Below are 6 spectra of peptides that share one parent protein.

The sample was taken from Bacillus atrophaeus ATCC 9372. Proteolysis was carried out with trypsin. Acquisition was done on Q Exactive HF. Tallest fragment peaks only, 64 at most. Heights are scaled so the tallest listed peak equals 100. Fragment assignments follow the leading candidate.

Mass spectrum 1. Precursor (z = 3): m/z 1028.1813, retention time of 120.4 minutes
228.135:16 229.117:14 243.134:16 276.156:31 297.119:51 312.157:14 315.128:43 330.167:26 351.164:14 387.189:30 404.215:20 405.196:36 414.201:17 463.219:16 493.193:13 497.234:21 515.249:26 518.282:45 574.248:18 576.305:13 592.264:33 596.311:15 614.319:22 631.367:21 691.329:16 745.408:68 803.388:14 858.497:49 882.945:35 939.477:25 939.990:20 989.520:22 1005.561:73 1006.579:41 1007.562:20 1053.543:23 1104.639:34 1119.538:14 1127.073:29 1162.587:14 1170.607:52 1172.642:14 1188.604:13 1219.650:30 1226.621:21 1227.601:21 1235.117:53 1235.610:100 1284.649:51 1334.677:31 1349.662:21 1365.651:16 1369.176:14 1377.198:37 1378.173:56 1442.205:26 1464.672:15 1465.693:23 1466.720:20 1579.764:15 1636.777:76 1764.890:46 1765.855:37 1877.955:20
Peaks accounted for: y2+ 276.156; y3+ 405.196; y4+ 518.282; y5+ 631.367; y6+ 745.408; y7+ 858.497; y8+ 1005.561; y9+ 1104.639; y10+ 1219.650; y11+ 1334.677; y13+ 1579.764; y14+ 1636.777; y15+ 1764.890; y15++ 882.945; y16+ 1877.955; y16++ 939.477; y18++ 1053.543; y19++ 1127.073; y20++ 1170.607; y21++ 1235.117; y22++ 1284.649; y24++ 1377.198; b3+ 330.167; b4+ 387.189; b5+ 515.249; b6+ 614.319; y21-NH3++ 1226.621; b3-H2O+ 312.157; b5-H2O+ 497.234; b6-H2O+ 596.311; int(QV) 228.135; int(VE) 229.117; int(LE) 243.134; int(EGQ-H2O) 297.119; int(EGQ) 315.128; int(EGQV) 414.201; int(VESF) 463.219; int(ESFE) 493.193; y21++ isotope 1235.610
Hits:
1) SLEGQVESFEVIKGNMDDVFINIIEEK (0.99)

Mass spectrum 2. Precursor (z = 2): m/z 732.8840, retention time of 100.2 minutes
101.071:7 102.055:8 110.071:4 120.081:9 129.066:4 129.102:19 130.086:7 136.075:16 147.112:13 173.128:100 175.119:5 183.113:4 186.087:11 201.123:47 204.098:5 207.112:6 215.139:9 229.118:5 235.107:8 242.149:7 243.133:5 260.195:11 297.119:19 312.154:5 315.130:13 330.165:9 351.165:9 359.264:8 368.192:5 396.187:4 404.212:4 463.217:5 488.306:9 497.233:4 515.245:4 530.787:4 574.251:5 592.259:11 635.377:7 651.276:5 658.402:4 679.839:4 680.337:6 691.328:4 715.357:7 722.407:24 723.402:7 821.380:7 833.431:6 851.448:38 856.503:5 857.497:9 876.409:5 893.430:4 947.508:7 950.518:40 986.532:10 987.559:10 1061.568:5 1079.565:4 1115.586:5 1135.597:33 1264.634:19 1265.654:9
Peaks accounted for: y1+ 147.112; y2+ 260.195; y3+ 359.264; y4+ 488.306; y5+ 635.377; y6+ 722.407; y7+ 851.448; y8+ 950.518; y10+ 1135.597; y11+ 1264.634; b2+ 201.123; b3+ 330.165; b5+ 515.245; y1-H2O+ 129.102; y1-NH3+ 130.086; y7-H2O+ 833.431; y9-H2O++ 530.787; b2-H2O+ 183.113; b3-H2O+ 312.154; b5-H2O+ 497.233; a2+ 173.128; int(GQ) 186.087; int(SF-CO) 207.112; int(LE-CO) 215.139; int(VE) 229.118; int(SF) 235.107; int(LE) 243.133; int(EGQ-H2O) 297.119; int(EGQ) 315.130; int(VESF) 463.217; imm Q 101.071; imm E 102.055; imm F 120.081
Hits:
1) SLEGQVESFEVIK (0.99)

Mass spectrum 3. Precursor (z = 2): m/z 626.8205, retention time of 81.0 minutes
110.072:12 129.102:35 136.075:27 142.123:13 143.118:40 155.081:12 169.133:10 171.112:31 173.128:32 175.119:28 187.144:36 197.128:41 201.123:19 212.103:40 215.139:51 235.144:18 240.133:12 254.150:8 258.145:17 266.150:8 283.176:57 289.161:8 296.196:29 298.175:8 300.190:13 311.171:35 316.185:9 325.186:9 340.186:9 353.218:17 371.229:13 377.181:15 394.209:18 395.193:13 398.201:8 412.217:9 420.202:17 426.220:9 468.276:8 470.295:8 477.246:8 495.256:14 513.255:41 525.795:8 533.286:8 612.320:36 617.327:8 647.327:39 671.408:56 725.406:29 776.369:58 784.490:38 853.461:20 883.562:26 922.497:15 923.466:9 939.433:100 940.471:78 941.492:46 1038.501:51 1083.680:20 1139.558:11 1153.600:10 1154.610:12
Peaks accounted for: y1+ 175.119; y2+ 289.161; y3+ 420.202; y4+ 533.286; y5+ 647.327; y6+ 776.369; y7+ 939.433; y8+ 1038.501; y9+ 1139.558; b2+ 215.139; b2-H2O+ 197.128; b3-H2O+ 296.196; a2+ 187.144; imm Y 136.075
Hits:
1) LTVYENIMNR (0.99)
Probable co-eluting peptide: AVSLVLPELKGK/2 at m/z 627.40, with b2+ 171.112; b3+ 258.145; b4+ 371.229; b5+ 470.295; y6+ 671.408; y7+ 784.490; y8+ 883.562; y10+ 1083.680

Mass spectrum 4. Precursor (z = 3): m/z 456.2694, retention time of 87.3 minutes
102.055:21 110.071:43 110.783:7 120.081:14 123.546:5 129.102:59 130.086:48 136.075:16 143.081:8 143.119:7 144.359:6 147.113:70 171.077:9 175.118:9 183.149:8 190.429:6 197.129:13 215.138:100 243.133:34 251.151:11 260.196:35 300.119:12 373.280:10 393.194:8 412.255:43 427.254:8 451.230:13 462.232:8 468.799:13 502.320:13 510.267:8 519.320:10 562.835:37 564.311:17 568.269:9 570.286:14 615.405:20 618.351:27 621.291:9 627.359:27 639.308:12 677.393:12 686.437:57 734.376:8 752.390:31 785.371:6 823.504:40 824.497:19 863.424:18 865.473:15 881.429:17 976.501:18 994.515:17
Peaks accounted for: y1+ 147.113; y2+ 260.196; y3+ 373.280; y4+ 502.320; y5+ 615.405; y6+ 686.437; y7+ 823.504; y7++ 412.255; y8++ 468.799; y9++ 519.320; y10++ 562.835; y11++ 627.359; b2+ 243.133; b7+ 752.390; b8+ 865.473; b9+ 994.515; y1-H2O+ 129.102; y1-NH3+ 130.086; y11-H2O++ 618.351; b7-H2O+ 734.376; b9-H2O+ 976.501; a2+ 215.138; int(LH) 251.151; int(ALEI) 427.254; int(HALE) 451.230; imm E 102.055; imm H 110.071
Hits:
1) LESTLHALEILK (0.99)

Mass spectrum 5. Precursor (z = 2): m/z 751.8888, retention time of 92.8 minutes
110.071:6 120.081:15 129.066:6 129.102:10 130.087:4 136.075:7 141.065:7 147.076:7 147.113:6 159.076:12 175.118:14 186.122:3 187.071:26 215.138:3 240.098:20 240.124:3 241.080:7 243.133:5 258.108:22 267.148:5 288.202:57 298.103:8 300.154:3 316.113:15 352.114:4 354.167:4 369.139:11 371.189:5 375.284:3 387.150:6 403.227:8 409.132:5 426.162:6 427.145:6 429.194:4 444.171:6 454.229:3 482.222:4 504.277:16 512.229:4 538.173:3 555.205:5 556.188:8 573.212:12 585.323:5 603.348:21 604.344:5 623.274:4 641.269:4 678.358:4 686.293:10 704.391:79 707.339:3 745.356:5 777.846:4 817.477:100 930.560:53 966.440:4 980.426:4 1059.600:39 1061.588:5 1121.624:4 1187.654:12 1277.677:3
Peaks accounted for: y1+ 175.118; y2+ 288.202; y3+ 403.227; y4+ 504.277; y5+ 603.348; y6+ 704.391; y7+ 817.477; y8+ 930.560; y9+ 1059.600; y10+ 1187.654; b2+ 187.071; b3+ 316.113; b4+ 444.171; b5+ 573.212; b6+ 686.293; y10-H2O++ 585.323; b3-H2O+ 298.103; b4-H2O+ 426.162; b4-NH3+ 427.145; b5-H2O+ 555.205; b5-NH3+ 556.188; a2+ 159.076; int(IT) 215.138; int(EQ-H2O) 240.098; int(EI) 243.133; int(EQ) 258.108; int(EEQ-H2O) 369.139; int(QEI) 371.189; int(EEQ) 387.150
Hits:
1) GEEQEIITVTDLR (0.99)

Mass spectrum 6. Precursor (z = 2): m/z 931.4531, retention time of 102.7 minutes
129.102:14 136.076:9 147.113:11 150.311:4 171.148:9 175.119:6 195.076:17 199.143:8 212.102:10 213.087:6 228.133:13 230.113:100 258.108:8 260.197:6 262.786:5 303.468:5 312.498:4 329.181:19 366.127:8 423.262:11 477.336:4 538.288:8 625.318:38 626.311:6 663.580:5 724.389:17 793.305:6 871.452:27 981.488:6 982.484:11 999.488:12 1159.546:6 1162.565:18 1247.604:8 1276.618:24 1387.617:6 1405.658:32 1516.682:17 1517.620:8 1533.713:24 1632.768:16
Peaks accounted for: y1+ 147.113; y2+ 260.197; y3+ 423.262; y4+ 538.288; y5+ 625.318; y6+ 724.389; y7+ 871.452; y9+ 1162.565; y10+ 1276.618; y11+ 1405.658; y12+ 1533.713; y13+ 1632.768; b2+ 230.113; b3+ 329.181; y1-H2O+ 129.102; y8-H2O+ 981.488; y8-NH3+ 982.484; y12-NH3+ 1516.682; b2-H2O+ 212.102; b2-NH3+ 213.087; int(QV) 228.133; int(QE) 258.108; int(SDY) 366.127; imm Y 136.076
Hits:
1) TQVQENYQFVSDYLK (0.99)

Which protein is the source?
Nod factor export ATP-binding protein I (BATR1942_00940, A0ABM5LTR4).

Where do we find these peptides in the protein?
GEEQEIITVTDLR (2-14), LTVYENIMNR (97-106), TQVQENYQFVSDYLK (115-129), LESTLHALEILK (268-279), SLEGQVESFEVIK (280-292), SLEGQVESFEVIKGNMDDVFINIIEEK (280-306).

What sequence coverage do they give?
24% of the protein: 77 of 318 residues.